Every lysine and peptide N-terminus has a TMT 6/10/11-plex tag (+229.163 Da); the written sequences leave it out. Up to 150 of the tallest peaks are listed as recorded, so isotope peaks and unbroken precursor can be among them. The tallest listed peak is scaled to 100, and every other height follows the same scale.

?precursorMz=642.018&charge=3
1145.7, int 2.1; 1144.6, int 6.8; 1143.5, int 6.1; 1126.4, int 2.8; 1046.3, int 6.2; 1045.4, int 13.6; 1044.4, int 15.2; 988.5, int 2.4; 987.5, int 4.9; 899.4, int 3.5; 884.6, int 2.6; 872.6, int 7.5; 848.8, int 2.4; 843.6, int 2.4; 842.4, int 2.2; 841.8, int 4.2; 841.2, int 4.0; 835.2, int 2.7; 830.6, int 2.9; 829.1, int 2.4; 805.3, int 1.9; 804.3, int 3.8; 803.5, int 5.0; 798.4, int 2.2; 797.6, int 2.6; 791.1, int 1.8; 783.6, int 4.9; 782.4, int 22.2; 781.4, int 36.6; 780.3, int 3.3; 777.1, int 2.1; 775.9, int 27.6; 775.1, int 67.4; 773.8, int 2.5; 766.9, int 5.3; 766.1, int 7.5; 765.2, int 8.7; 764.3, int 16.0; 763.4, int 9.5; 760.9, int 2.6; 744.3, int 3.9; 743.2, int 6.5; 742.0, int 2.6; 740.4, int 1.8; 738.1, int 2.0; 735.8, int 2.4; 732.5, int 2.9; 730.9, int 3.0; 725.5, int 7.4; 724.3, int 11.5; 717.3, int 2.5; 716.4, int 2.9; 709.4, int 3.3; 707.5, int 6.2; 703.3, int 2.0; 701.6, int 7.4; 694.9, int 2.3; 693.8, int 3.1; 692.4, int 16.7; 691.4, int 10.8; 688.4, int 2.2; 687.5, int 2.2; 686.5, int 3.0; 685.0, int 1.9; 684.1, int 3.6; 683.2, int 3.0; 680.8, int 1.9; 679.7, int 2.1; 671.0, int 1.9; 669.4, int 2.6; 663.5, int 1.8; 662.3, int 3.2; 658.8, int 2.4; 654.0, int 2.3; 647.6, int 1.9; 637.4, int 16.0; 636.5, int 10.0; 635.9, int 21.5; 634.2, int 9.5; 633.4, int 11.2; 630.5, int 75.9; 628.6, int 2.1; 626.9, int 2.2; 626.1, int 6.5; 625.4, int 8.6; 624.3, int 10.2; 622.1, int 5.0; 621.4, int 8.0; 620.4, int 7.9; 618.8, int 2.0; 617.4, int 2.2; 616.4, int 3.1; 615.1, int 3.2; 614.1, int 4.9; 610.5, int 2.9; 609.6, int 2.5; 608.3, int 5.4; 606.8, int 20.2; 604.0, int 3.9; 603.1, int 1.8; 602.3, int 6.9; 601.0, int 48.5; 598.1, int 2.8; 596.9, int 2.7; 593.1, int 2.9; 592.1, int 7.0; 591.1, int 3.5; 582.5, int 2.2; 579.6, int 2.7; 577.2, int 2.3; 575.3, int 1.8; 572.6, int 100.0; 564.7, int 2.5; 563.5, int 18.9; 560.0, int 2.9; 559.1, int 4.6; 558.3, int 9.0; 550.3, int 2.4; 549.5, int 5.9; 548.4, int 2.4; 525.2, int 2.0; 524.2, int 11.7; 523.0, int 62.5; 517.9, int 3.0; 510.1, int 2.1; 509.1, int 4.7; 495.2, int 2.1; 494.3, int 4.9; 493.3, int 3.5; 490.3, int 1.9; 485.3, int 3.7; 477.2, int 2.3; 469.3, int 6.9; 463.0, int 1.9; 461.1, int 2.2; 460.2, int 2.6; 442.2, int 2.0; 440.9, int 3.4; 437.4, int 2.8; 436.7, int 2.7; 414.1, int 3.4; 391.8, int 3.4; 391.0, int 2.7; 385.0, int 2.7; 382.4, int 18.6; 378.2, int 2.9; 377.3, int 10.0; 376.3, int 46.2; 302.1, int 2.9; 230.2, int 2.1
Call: ALSLEEN[Deamidated]GVGSNFK
Certainty: confident, 98%
Molecular formula: C79[13C]8H140N18[15N]2O28; Share of listed intensity explained: 45%; Cleavages seen: 7 of 13; Protein: Dedicator of cytokinesis protein 8 (DOCK8, Q8NF50); Species: Homo sapiens; Order not shown by the fragments: A1-L2, S3-N7, N12-F13
Assignments: 376.3 = y1 | 377.3 = y1 M+1 | 414.1 = b2 | 523.0 = b8++ | 563.5 = b9-H2O++ | 572.6 = b9++ | 601.0 = b10++ | 637.4 = y3 | 692.4 = b12-H2O++ | 724.3 = y4 | 763.4 = y5-H2O | 764.3 = y5-NH3 | 765.2 = y5-NH3 M+1 | 775.1 = b13++ | 781.4 = y5 | 782.4 = y5 M+1 | 987.5 = b7 | 988.5 = b7 M+1 | 1044.4 = b8 | 1143.5 = b9

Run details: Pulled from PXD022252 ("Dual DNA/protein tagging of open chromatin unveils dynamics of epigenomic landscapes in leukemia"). The sample under study is from Homo sapiens. Biotin-labelled nuclear lysates enriched on streptavidin beads, on-bead LysC/trypsin digestion, TMT labelling, pooling, basic reversed-phase fractionation into 24 fractions; nanoLC on Accucore C18, Orbitrap Fusion with SPS-MS3 TMT quantification. Sample conditions: material: nuclear lysate; extract: streptavidin enrichment of biotin-tagged chromatin proteins. Enzymatic digestion was performed using trypsin. The peptide ions were fragmented by CID; the mass spectrometer was LTQ Orbitrap. Fragment masses are of low resolution, good to about 0.5 m/z.